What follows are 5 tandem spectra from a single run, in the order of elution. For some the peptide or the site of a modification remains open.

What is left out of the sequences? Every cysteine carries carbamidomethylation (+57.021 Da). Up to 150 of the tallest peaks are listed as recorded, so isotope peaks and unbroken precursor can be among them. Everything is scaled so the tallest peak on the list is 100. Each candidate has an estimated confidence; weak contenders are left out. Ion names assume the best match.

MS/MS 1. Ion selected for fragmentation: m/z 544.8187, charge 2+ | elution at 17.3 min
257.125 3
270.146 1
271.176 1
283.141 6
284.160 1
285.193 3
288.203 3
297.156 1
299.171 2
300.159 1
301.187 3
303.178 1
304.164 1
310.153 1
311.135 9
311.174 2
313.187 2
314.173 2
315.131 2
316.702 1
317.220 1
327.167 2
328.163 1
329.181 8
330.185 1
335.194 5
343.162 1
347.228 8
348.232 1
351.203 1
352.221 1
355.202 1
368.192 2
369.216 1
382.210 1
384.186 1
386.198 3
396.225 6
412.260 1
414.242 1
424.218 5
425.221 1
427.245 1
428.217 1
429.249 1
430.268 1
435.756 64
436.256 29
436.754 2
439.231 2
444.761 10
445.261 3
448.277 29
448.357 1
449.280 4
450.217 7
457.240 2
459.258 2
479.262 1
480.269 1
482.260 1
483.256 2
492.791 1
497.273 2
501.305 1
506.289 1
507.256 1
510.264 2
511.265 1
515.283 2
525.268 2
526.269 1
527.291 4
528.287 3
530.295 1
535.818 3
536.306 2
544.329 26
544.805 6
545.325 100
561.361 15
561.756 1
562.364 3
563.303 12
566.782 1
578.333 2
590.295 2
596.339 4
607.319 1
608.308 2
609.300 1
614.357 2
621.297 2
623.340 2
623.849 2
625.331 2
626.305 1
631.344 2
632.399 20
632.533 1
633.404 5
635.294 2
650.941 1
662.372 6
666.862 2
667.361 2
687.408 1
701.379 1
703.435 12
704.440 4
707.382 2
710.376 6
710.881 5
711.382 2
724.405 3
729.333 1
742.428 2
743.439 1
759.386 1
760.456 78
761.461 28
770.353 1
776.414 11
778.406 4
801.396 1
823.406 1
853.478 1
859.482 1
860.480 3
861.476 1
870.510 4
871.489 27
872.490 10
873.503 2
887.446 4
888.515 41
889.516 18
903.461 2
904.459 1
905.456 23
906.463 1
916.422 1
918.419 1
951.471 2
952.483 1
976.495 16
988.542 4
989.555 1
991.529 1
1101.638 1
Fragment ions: y3 +TVK 347.228 | y4 +T 448.277 | y5 +I 561.361 | y6 +A 632.399 | y6 2+ 316.702 | y7 +A 703.435 | y7 2+ 352.221 | y8 +G 760.456 | y9 +Q 888.515 | y9 2+ 444.761 | y10 2+ +L 501.305 | b3 +SLQ 329.181 | b5 +GA 457.240 | y4-H2O 430.268 | y9-H2O 870.510 | y9-NH3 871.489 | y9-H2O 2+ 435.756 | y10-NH3 2+ 492.791 | b3-H2O 311.174 | b4-H2O 368.192 | b5-H2O 439.231 | b6-H2O 510.264 | b8-H2O 724.405 | a3 301.187 | a5 429.249 | prec-H2O 2+ 535.818 | prec-NH3 2+ 536.306 | int(QGA) 257.125 | int(LQG) 299.171 | int(GAAI) 313.187 | int(QGAA) 328.163 | b3 iso1 330.185 | y3 iso1 348.232 | y9-H2O 2+ iso1 436.256 | y9-H2O 2+ iso2 436.754 | y9 2+ iso1 445.261 | y4 iso1 449.280 | b6-H2O iso1 511.265 | y5 iso1 562.364 | y6 iso1 633.404 | y7 iso1 704.440 | y8 iso1 761.461 | y9-NH3 iso1 872.490 | y9 iso1 889.516
Likeliest peptide: SLQGAAITTVK
Assignment confidence: confident, 99%
Formula: C47H85N13O16 | Theoretical neutral mass: 1087.6237 Da | Organism: Myxococcus xanthus

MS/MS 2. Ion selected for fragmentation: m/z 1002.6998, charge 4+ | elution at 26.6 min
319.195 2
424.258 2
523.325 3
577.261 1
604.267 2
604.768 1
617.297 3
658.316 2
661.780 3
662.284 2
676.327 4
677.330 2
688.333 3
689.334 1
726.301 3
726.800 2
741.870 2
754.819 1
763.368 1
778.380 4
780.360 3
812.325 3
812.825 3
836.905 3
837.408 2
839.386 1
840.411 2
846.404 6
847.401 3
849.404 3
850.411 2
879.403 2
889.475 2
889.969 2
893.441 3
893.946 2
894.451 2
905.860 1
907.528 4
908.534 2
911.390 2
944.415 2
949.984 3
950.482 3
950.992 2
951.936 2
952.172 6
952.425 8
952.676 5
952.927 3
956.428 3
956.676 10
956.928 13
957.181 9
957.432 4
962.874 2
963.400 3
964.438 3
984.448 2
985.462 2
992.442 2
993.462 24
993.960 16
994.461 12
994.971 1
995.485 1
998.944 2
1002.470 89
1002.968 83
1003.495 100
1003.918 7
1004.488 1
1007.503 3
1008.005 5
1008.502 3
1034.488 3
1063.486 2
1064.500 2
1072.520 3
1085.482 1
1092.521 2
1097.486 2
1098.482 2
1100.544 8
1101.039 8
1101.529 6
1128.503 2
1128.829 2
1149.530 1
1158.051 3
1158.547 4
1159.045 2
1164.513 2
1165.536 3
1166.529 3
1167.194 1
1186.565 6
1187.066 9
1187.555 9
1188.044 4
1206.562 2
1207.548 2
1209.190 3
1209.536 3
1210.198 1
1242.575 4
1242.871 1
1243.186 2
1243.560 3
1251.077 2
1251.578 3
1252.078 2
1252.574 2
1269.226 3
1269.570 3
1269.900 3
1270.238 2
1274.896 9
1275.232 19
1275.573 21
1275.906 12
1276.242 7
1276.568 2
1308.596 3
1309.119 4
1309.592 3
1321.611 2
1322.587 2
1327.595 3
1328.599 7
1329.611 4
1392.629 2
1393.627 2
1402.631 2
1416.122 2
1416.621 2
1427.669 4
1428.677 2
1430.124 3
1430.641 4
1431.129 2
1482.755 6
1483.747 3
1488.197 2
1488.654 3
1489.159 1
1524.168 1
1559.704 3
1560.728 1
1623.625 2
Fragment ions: y5 617.297 | y6 +A 688.333 | y8 +GT 846.404 | y9 +F 993.462 | y10 +V 1092.521 | y12 +DN 1321.611 | y14 +TH 1559.704 | y14 2+ 780.360 | y15 2+ +I 836.905 | y16 2+ +L 893.441 | y17 2+ +L 949.984 | y18 2+ +D 1007.503 | y20 2+ +GE 1100.544 | y21 2+ +D 1158.051 | y22 2+ +G 1186.565 | y23 2+ +E 1251.077 | y24 2+ +D 1308.596 | y27 2+ +GGE 1430.124 | y35 3+ 1242.575 | y36 3+ +P 1274.896 | y36 4+ 956.428 | b10 1034.488 | b11 +N[Deamidated] 1149.530 | b12 +G 1206.562 | b14 +GE 1392.629 | y6 iso1 689.334 | y15 2+ iso1 837.408 | y8 iso1 847.401 | y16 2+ iso1 893.946 | y16 2+ iso2 894.451 | y17 2+ iso1 950.482 | y17 2+ iso2 950.992 | y36 4+ iso1 956.676 | y36 4+ iso2 956.928 | y36 4+ iso3 957.181 | y9 iso1 994.461 | y18 2+ iso1 1008.005 | y18 2+ iso2 1008.502 | y20 2+ iso1 1101.039 | y21 2+ iso1 1158.547 | y21 2+ iso2 1159.045 | y22 2+ iso1 1187.066 | y23 2+ iso1 1251.578 | y23 2+ iso2 1252.078 | y23 2+ iso3 1252.574 | y36 3+ iso1 1275.232 | y36 3+ iso2 1275.573 | y36 3+ iso3 1275.906 | b14 iso1 1393.627
Likeliest peptide: ANPTELEHAAN[Deamidated]GGEDEGDGEDLLITHDNVFGTAQQDAR
Assignment confidence: leaning, 80%
Other candidates: AN[Deamidated]PTELEHAANGGEDEGDGEDLLITHDNVFGTAQQDAR [doubtful, 10%]
Organism: Myxococcus xanthus

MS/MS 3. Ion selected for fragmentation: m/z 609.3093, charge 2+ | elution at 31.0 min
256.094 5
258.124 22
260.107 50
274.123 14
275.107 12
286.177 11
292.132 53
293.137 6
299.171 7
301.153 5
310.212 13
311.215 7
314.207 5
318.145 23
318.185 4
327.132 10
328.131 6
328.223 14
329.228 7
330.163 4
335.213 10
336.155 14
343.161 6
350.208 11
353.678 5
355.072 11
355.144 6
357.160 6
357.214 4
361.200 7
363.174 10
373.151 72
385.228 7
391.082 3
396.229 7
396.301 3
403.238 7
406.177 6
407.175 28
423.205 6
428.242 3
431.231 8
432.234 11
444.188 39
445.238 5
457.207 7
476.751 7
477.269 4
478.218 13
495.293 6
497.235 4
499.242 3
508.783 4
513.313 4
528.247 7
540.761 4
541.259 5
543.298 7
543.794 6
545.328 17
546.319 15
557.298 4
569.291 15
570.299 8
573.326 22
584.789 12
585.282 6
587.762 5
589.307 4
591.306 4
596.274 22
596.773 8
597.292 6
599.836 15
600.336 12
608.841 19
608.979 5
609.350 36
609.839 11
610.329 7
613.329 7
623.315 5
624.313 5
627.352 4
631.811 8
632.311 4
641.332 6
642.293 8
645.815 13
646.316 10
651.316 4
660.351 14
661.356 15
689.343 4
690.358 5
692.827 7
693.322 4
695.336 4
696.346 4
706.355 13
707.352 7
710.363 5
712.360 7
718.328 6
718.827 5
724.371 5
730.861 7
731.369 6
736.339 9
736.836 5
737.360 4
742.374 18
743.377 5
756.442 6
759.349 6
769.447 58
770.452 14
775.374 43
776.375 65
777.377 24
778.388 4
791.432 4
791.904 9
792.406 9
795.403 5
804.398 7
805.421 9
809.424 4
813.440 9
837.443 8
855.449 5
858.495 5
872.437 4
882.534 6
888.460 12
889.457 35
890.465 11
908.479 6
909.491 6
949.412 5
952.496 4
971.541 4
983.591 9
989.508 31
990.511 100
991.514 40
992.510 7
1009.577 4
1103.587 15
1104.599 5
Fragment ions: y2 +CL 292.132 | y3 +A 363.174 | y7 804.398 | b3 +TIA 286.177 | b4 +A 357.214 | b6 +GV 513.313 | b7 +N 627.352 | b8 +D 742.374 | b9 +I 855.449 | y2-H2O 274.123 | b5-H2O 396.229 | b6-H2O 495.293 | b8-H2O 724.371 | b9-H2O 837.443 | b10-H2O 908.479 | y2 iso1 293.137 | b8 iso1 743.377 | b10-H2O iso1 909.491
Likeliest peptide: TIAAGVNDIACL
Assignment confidence: leaning, 70%
Other candidates: none of these [doubtful, 30%]

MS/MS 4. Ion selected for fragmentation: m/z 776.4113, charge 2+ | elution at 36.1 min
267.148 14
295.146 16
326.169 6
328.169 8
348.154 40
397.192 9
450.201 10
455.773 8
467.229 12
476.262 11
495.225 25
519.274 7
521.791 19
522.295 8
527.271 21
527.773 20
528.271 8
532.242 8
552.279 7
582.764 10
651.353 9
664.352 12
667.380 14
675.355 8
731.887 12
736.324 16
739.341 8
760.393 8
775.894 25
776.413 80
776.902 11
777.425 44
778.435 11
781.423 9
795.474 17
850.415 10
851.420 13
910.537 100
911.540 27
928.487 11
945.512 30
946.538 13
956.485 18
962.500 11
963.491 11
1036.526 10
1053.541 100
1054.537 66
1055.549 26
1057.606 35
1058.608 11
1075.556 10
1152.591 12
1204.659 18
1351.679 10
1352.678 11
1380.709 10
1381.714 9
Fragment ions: y9 910.537 | y9 2+ 455.773 | y10 +F 1057.606 | y11 +F 1204.659 | b3 +AEF 348.154 | b4 +F 495.225 | b6 +FP 739.341 | b10 1152.591 | y8-H2O 795.474 | y12-H2O 2+ 667.380 | y13-H2O 2+ 731.887 | a4 467.229 | prec 2+ 776.413 | y9 iso1 911.540 | y10 iso1 1058.608
Likeliest peptide: AEFFFPLATQGVKP
Assignment confidence: leaning, 70%
Other candidates: none of these [doubtful, 30%]

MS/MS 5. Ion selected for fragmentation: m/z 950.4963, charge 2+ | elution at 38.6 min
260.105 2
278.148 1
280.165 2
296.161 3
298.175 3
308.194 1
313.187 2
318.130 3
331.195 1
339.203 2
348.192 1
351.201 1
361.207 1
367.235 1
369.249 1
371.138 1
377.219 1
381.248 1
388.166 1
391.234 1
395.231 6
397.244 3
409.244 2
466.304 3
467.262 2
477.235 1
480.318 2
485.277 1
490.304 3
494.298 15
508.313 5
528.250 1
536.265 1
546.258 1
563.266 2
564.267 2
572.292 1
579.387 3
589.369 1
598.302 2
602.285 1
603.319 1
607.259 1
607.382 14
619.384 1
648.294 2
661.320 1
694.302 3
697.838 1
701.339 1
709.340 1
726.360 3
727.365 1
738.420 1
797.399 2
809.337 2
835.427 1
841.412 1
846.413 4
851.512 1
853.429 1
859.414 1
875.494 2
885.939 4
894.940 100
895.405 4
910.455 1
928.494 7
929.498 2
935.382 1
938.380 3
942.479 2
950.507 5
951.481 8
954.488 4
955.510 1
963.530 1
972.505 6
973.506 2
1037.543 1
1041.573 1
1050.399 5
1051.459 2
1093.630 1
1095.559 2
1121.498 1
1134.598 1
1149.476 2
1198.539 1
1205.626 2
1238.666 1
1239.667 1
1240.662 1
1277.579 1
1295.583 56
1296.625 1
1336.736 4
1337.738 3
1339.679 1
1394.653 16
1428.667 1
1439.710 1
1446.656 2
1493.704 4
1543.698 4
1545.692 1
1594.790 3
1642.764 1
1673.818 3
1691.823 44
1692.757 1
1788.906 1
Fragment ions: y3 +QAL 331.195 | y8 928.494 | y9 +L 1041.573 | y11 +PT 1239.667 | y12 +P 1336.736 | b3 +FVT 348.192 | b4 +E 477.235 | b5 +S 564.267 | b6 +P 661.320 | b8 +PT 859.414 | b9 +L 972.505 | y3-H2O 313.187 | b5-H2O 546.258 | b8-H2O 841.412 | b9-H2O 954.488 | y8 iso1 929.498 | b9 iso1 973.506 | y11 iso1 1240.662 | y12 iso1 1337.738
Likeliest peptide: FVTESPPTLPLQQMQAL
Assignment confidence: fairly confident, 85%
Other candidates: none of these [doubtful, 15%]
Formula: C86H138N20O26S | Theoretical neutral mass: 1898.9812 Da | Organism: Myxococcus xanthus

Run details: Species: Myxococcus xanthus DK 1622. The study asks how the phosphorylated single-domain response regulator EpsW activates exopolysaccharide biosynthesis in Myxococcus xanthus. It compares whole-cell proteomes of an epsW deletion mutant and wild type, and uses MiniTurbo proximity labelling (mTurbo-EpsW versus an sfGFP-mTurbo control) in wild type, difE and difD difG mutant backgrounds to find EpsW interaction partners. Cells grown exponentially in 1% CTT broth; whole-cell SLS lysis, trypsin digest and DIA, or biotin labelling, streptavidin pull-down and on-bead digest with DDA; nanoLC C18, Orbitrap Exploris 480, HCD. Conditions of this sample: strain: DK1622 background; material: cells. Peptides were produced with trypsin as the protease. Fragmentation was carried out by HCD, with Orbitrap Exploris 480 as the instrument.